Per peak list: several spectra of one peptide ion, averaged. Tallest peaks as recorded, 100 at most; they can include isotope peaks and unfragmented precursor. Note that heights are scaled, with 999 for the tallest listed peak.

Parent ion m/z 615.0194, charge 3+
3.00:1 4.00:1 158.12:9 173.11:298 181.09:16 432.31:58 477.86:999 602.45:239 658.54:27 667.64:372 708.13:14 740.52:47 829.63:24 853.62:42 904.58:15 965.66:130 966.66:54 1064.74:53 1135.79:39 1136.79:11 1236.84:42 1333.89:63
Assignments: 432.31 (y(4)), 602.45 (y(6)), 965.66 (y(9)), 1064.74 (y(10)), 1135.79 (y(11)), 1236.84 (y(12)), 1333.89 (y(13)), 667.64 (y(13)++), 477.86 (y(14)+++), 658.54 (y(13)-H2O++), 173.11 (a(2)), 966.66 (y(9) 13C), 1136.79 (y(11) 13C)
Peptide: SIPDPPTAVLLHGILGSR
P(correct): 90%
Share of listed intensity explained: 93%

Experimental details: Derived from Zea mays. The experiment used HCD for fragmentation. Expect fragment mass errors of up to 0.5 m/z.